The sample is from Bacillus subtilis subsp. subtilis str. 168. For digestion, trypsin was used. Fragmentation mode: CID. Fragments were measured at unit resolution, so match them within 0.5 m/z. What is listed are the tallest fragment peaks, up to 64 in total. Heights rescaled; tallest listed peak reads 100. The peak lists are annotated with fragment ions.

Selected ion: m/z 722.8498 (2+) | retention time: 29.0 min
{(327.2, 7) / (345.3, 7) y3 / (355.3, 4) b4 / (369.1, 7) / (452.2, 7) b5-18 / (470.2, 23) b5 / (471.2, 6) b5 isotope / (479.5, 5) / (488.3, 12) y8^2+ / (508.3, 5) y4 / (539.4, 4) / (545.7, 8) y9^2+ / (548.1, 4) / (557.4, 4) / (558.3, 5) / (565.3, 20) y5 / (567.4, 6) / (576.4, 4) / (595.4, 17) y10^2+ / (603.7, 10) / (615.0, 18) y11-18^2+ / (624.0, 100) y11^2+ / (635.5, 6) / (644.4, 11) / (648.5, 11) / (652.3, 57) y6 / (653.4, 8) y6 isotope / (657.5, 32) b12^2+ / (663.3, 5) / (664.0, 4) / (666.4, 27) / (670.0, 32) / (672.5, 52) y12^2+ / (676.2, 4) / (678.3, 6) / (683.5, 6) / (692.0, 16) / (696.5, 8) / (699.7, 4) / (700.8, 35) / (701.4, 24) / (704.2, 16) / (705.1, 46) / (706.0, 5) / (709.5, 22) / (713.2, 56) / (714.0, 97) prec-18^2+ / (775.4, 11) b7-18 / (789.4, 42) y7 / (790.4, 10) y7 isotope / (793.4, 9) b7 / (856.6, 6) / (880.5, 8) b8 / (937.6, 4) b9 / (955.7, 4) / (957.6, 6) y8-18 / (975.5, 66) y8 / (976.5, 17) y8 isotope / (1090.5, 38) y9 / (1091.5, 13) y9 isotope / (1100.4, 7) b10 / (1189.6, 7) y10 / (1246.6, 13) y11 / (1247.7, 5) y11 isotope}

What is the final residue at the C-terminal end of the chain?
L/I, that is, leucine or isoleucine.

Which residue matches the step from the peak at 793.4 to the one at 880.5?
They sit 87.1 apart, and that matches serine (S) (residue mass 87.0).

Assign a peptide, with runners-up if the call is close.
TPGVDWHSGYGRL, firm

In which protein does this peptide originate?
Cell wall-associated protease (wprA, P54423), residues 711 to 723.

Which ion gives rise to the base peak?
Peak m/z 624.0 -> y11^2+: the last 11 residues (GVDWHSGYGRL), charge 2+.